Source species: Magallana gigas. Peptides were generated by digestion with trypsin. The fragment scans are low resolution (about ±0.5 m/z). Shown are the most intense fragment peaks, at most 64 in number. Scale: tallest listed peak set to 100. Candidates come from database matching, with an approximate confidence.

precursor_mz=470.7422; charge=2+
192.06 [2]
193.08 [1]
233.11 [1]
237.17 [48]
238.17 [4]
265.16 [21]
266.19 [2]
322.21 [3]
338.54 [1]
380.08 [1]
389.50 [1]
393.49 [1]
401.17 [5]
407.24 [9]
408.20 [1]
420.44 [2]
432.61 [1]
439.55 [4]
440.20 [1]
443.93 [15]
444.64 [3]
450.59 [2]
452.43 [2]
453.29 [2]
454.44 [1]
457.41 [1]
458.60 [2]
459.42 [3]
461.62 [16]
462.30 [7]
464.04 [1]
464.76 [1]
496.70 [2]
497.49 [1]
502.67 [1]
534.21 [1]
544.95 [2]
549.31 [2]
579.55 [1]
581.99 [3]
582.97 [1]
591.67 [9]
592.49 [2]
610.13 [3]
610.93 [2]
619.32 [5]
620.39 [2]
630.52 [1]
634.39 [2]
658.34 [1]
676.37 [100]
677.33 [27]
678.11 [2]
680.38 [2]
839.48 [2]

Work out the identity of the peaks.
237.17 a2, 265.16 b2, 322.21 b3, 401.17 b4-H2O, 407.24 y3, 408.20 y3 13C, 420.44 y7++, 461.62 precursor-H2O++, 619.32 y5, 620.39 y5 13C, 676.37 y6, 677.33 y6 13C

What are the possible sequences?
{"TYGPDFLK": "98%"}

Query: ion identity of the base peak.
m/z: 676.37 | Ion: y6 | Description: the last 6 residues (GPDFLK), charge 1+

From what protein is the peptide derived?
ABC-type glutathione-S-conjugate transporter (A0A8W8KS48), residues 336 to 343 (shared; other genes: 1).

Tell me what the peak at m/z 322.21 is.
m/z 322.21 is identified as b3, representing the first 3 residues (TYG), charge 1+.

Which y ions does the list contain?
y3, y5, y6 and y7.